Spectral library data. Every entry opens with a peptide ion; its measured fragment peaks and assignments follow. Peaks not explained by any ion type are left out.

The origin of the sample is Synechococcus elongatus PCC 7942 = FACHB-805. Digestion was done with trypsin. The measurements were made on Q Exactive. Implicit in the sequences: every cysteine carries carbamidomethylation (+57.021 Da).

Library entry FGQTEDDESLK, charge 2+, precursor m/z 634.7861
101.071 28 Imm-Q
102.055 5 Imm-E
120.081 100 Imm-F
129.102 10 y1-H2O
130.086 9 y1-NH3
147.113 15 y1
158.092 1 int GQ-CO
173.128 2 int SL-CO
177.102 9 a2
186.087 5 int GQ
189.087 2 int ES-CO
199.071 2 int ES-H2O
201.123 2 int SL
203.102 2 int TE-CO
205.097 12 b2
212.103 3 int QT-H2O
213.087 3 int TE-H2O
217.082 2 int ES
230.113 3 int QT
231.061 2 int DD
231.097 2 int TE
242.186 1 y2-H2O
245.076 3 int ED
260.197 5 y2
269.124 2 int GQT-H2O
287.134 2 int GQT
305.161 2 a3
314.098 2 int DES-H2O
316.129 1 b3-NH3
329.218 1 y3-H2O
332.109 2 int DES
333.155 5 b3
342.093 2 int EDD-H2O
346.124 1 int TED
347.229 12 y3
360.104 3 int EDD
447.137 2 int DDES
458.260 3 y4-H2O
461.151 2 int TEDD
476.271 8 y4
489.146 1 int EDDE
523.735 4 y9-H2O++
591.298 7 y5
706.324 10 y6
817.357 3 y7-H2O
835.367 8 y7
918.401 1 y8-H2O
936.415 19 y8
1047.447 3 y9-NH3
1103.481 1 y10-H2O
1104.473 3 y10-NH3
1121.495 8 y10
Match confidence: 0.99

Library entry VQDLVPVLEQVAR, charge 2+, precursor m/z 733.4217
101.071 5 Imm-Q
158.092 2 y1-NH3
169.133 6 int VP-CO
175.119 14 y1
197.128 7 int VP
200.139 3 a2
201.123 7 int DL-CO
211.107 8 b2-NH3
215.139 4 int LE-CO
228.134 25 b2
229.118 12 int DL
243.133 5 int LE
244.093 21 int QD
310.212 3 int LVP
326.134 6 b3-NH3
328.186 10 int DLV
343.161 47 b3
357.177 13 int QDL
428.250 9 a4
439.218 3 b4-NH3
456.245 12 b4
473.282 6 y4
567.313 5 int PVLEQ
894.503 3 y8-NH3
911.530 100 y8
1010.599 11 y9
1123.677 4 y10
1238.711 13 y11
Match confidence: 0.99

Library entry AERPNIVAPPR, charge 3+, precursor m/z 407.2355
102.055 4 Imm-E
112.087 9 Imm-R-NH3
141.102 16 int AP-CO
143.118 7 int VA-CO
157.108 3 y1-H2O
158.092 5 y1-NH3
169.097 17 int AP
171.113 5 int VA
173.092 8 a2
175.119 41 y1
185.116 14 y3++
185.165 4 int IV-CO
195.113 4 int PP
201.087 7 b2
212.102 5 int PN
213.160 1 int IV
254.161 3 y2-H2O
255.145 12 y2-NH3
266.150 2 int APP
272.171 21 y2
284.645 6 b5++
325.187 1 int PNI
329.194 2 a3
340.161 4 b3-NH3
341.187 2 b6++
351.214 5 y3-H2O
352.198 21 y3-NH3
357.188 15 b3
369.224 47 y3
422.250 3 y4-H2O
423.234 5 y4-NH3
440.261 100 y4
454.240 1 b4
497.246 3 int ERPN
510.309 4 y9++
539.330 32 y5
540.288 14 a5
551.257 2 b5-NH3
568.283 86 b5
574.829 2 y10++
653.372 73 a6
664.341 2 b6-NH3
681.367 37 b6
752.442 5 a7
780.437 3 b7
Match confidence: 0.99

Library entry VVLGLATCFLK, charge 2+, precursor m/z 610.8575
120.081 25 Imm-F
129.102 8 y1-H2O
130.086 5 y1-NH3
133.043 4 Imm-C(cam)
143.118 10 int LG-CO
145.097 2 int AT-CO
147.113 10 y1
157.134 5 int LA-CO
171.113 11 int LG
171.149 100 a2
173.092 3 int AT
185.128 3 int LA
185.165 8 int VL-CO
199.144 50 b2
213.160 5 int VL
242.150 4 int GLA
260.197 6 y2
262.086 6 int TC
270.181 7 int VLG
280.111 4 int CF-CO
284.197 6 int LGL
308.106 6 int CF
315.111 3 int ATC-H2O
333.122 5 int ATC
369.248 4 b4
407.264 10 y3
409.155 5 int TCF
421.190 3 int CFL
480.192 2 int ATCF
522.237 2 int TCFL
567.296 10 y4
668.342 14 y5
739.380 19 y6
852.464 5 y7
909.485 26 y8
1022.569 18 y9
Match confidence: 0.99

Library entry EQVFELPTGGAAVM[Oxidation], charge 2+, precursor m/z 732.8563
101.071 5 Imm-Q
102.055 12 a1
120.081 37 Imm-F
129.066 18 int GA
143.118 4 int AV-CO
166.053 100 y1
171.112 6 int AV
181.097 4 int PT-H2O
186.087 5 int GGA
199.107 7 int PT
200.103 4 int GAA
200.139 3 int QV-CO
201.123 19 y2-CH4SO
216.098 3 int TGG
219.149 8 int VF-CO
225.123 4 int EL-H2O
228.134 4 int QV
230.113 3 a2
238.118 4 int PTG-H2O
240.098 38 b2-H2O
241.082 9 b2-NH3
242.150 4 int AAV
243.134 4 int EL
247.144 13 int VF
249.123 4 int FE-CO
256.129 6 int PTG
257.124 11 int GGAA
258.108 38 b2
265.121 38 y2
277.118 29 int FE
299.171 3 int GAAV
313.150 11 int PTGG
336.159 5 y3
339.166 32 b3-H2O
357.176 17 b3
358.175 7 int VFE-H2O
376.186 11 int VFE
384.187 18 int PTGGA
390.202 9 int FEL
455.225 31 int PTGGAA
486.235 10 b4-H2O
487.216 3 b4-NH3
489.270 3 int VFEL
504.244 3 b4
615.274 3 b5-H2O
633.287 6 b5
655.341 6 y8-CH4SO
719.338 18 y8
728.361 3 b6-H2O
746.370 8 b6
832.421 2 y9
Match confidence: 0.99

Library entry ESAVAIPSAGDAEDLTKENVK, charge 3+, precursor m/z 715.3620
102.055 14 a1
129.102 28 y1-H2O
130.086 12 y1-NH3
131.081 11 int SA-CO
143.118 21 int AV-CO
147.113 22 y1
157.097 34 int PS-CO
157.133 25 int AI-CO
159.077 14 int SA
167.082 36 int PS-H2O
171.113 26 int AV
183.149 6 int IP-CO
185.092 40 int PS
185.129 9 int AI
186.124 6 int NV-CO
189.087 11 a2
197.128 5 int LT-H2O
199.071 51 b2-H2O
201.087 10 int AE
211.144 5 int IP
214.118 9 int NV
215.139 5 int LT
216.098 5 int SAG
217.082 25 b2
230.150 10 int TK
238.118 26 int PSA-H2O
240.134 8 int KE-H2O
242.150 18 int AVA
244.093 15 int EN
245.077 8 int ED
246.181 11 y2
256.129 20 int PSA
258.145 16 int KE
270.108 51 b3-H2O
288.119 51 b3
313.150 16 int PSAG
316.113 6 int DAE
329.181 13 int SAVA
331.124 7 int SAGD
343.197 5 y3-NH3
359.192 15 a4
360.224 13 y3
369.177 66 b4-H2O
387.187 16 b4
428.178 34 int PSAGD
430.228 11 a5
440.213 41 b5-H2O
458.224 16 b5
471.255 10 y4-H2O
489.267 17 y4
499.214 6 int PSAGDA
617.360 15 y5
659.826 6 y12++
695.346 21 y13++
718.409 17 y6
738.859 24 y14++
778.384 13 y15-H2O++
787.388 100 y15++
831.494 18 y7
843.926 7 y16++
946.520 21 y8
1075.563 15 y9
1146.600 20 y10
1261.621 6 y11
1318.647 21 y12
1389.682 10 y13
1476.714 13 y14
1573.769 11 y15
Match confidence: 0.99